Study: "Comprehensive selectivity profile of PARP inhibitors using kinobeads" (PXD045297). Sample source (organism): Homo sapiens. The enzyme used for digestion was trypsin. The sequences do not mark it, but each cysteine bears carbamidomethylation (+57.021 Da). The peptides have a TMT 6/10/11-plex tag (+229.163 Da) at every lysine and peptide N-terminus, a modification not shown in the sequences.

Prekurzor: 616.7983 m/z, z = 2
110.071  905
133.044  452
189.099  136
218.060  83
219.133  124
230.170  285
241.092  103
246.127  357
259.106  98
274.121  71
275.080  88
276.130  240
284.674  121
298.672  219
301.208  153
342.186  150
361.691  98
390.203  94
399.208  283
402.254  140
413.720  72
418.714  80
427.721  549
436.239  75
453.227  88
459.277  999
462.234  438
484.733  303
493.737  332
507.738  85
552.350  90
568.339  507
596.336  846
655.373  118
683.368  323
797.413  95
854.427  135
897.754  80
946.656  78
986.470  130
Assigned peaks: 219.133 y2 +IS, 301.208 b1 +A, 402.254 b2 +T, 459.277 b3 +G, 596.336 b4 +H, 683.368 b5 +S, 342.186 b5²⁺, 797.413 b7 +GG, 399.208 b7²⁺, 854.427 b8 +G, 427.721 b8²⁺, 507.738 b9²⁺ +C, 361.691 b6-H2O²⁺, 390.203 b7-H2O²⁺, 418.714 b8-H2O²⁺, 568.339 a4, 655.373 a5, 218.060 internal-GC, 246.127 internal-CI-CO, 259.106 internal-SGGG, 274.121 internal-CI, 275.080 internal-GGC, 110.071 imm. H, 133.044 imm. C(cam), 230.170 whole tag
Proposed sequence: ATGHSGGGCIS, probability 0.99
Modifications: only the fixed ones | Elemental formula: C46[13C]4H82N15[15N]O18S | Matched intensity: 74% | Backbone bonds with an ion: 8 of 10 | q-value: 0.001 | Taxon: Homo sapiens